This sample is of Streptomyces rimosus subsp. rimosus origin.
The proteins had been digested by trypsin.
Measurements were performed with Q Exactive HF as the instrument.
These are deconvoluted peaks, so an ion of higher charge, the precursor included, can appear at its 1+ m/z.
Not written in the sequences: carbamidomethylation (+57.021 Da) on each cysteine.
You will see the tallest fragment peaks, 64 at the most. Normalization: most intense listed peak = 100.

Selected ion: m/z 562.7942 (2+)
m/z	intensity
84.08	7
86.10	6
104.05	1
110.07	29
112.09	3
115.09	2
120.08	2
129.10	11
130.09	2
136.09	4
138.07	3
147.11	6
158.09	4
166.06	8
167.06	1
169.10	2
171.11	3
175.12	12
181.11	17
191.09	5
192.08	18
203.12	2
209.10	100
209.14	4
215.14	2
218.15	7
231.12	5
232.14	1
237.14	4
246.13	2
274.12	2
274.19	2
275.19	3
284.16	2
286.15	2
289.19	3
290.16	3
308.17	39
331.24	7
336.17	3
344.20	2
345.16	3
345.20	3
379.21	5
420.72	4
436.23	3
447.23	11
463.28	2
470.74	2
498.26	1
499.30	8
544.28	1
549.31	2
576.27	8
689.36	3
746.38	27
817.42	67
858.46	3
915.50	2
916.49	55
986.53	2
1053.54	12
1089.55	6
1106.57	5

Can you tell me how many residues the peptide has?
12 amino acid residues.

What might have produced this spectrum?
AHVAGIEGASGR
Reliability: almost certain

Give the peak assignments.
immonium L/I (86.10); immonium H (110.07); immonium R-NH3 (112.09); y1-NH3 (158.09); int. VA (171.11); y1 (175.12); a2 (181.11); b2 (209.10); int. HV-CO (209.14); y2 (232.14); int. HV (237.14); b3-H2O (290.16); b3 (308.17); b4 (379.21); b5 (436.23); y5 (447.23); b6 (549.31); y6 (576.27); y7 (689.36); y8 (746.38); y9 (817.42); y10 (916.49); y11 (1053.54)